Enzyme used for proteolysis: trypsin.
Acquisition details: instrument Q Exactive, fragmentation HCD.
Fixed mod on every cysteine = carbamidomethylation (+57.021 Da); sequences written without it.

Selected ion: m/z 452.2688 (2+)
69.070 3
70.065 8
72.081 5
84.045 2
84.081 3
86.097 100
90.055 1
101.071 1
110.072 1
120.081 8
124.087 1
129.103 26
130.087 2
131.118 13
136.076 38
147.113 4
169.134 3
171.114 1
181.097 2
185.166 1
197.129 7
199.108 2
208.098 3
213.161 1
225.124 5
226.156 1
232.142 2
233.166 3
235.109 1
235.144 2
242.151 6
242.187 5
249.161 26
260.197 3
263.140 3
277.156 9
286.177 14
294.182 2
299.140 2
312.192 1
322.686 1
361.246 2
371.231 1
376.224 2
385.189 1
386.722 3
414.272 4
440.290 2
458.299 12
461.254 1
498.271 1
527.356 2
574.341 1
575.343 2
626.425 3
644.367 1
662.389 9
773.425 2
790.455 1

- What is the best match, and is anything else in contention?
  #1 IQGFPTLK	99%

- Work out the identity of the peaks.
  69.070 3 ?
70.065 8 immonium P
72.081 5 ?
84.045 2 immonium Q-NH3
84.081 3 immonium K-NH3
86.097 100 immonium L/I
90.055 1 ?
101.071 1 immonium Q
110.072 1 ?
120.081 8 immonium F
124.087 1 ?
129.103 26 y(1)-H2O
130.087 2 y(1)-NH3
131.118 13 ?
136.076 38 ?
147.113 4 y(1)
169.134 3 ?
171.114 1 int. PT-CO
181.097 2 int. PT-H2O
185.166 1 ?
197.129 7 ?
199.108 2 int. PT
208.098 3 ?
213.161 1 ?
225.124 5 b(2)-NH3
226.156 1 ?
232.142 2 ?
233.166 3 ?
235.109 1 ?
235.144 2 ?
242.151 6 b(2)
242.187 5 y(2)-H2O
249.161 26 ?
260.197 3 y(2)
263.140 3 ?
277.156 9 ?
286.177 14 ?
294.182 2 y(5)-H2O(2+)
299.140 2 ?
312.192 1 int. PTL
322.686 1 ?
361.246 2 y(3)
371.231 1 ?
376.224 2 ?
385.189 1 ?
386.722 3 y(7)-H2O(2+)
414.272 4 ?
440.290 2 y(4)-H2O
458.299 12 y(4)
461.254 1 ?
498.271 1 ?
527.356 2 ?
574.341 1 ?
575.343 2 ?
626.425 3 ?
644.367 1 ?
662.389 9 y(6)
773.425 2 y(7)-NH3
790.455 1 y(7)
Looks chimeric with: LYVLKPVA (2+, m/z 451.79): y(1) 90.055, b(2) 277.156, y(3) 286.177, b(3) 376.224, y(4) 414.272, y(5) 527.356, y(6) 626.425